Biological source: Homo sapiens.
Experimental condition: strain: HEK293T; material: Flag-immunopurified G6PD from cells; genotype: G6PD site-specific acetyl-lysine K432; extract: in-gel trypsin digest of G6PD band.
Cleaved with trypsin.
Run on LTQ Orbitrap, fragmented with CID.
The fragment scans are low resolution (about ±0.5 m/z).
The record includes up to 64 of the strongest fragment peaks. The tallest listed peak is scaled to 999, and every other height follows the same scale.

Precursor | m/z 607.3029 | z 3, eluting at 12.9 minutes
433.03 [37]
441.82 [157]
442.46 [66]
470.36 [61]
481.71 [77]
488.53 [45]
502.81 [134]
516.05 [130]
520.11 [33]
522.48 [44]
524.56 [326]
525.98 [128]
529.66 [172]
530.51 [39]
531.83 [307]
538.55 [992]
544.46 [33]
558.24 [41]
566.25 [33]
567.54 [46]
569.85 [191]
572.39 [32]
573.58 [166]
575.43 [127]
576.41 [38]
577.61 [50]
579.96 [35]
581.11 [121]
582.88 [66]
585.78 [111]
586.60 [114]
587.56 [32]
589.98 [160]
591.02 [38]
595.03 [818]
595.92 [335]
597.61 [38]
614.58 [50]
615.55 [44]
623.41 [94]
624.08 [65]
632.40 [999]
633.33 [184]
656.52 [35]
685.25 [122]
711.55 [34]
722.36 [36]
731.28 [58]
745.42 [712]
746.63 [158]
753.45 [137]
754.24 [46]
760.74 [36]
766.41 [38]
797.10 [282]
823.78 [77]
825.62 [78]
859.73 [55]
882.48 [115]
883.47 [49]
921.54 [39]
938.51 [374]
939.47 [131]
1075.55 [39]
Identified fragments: {"y5": 575.43, "y6 +G": 632.40, "y7 +L": 745.42, "y8 +H": 882.48, "y8^2+": 441.82, "y12^2+": 656.52, "y13^2+ +H[+57.0215]": 753.45, "y13^3+": 502.81, "y14^2+ +S": 797.10, "y14^3+": 531.83, "y15^3+ +N": 569.85, "b8": 938.51, "b9 +H": 1075.55, "b9^2+": 538.55, "b10^2+ +L": 595.03, "b14^2+": 766.41, "b10-H2O^2+": 585.78, "b11^2+ or b5-NH3": 623.41, "y5 iso1": 576.41, "y6 iso1": 633.33, "y8 iso1": 883.47, "b8 iso1": 939.47}
Proposed peptides:
1. LNSH[+57.0215]MNALHLGSQANR | 45%
2. LNSHM[+57.0215]NALHLGSQANR | 25%
3. something else | 30%
The fragments leave the site open.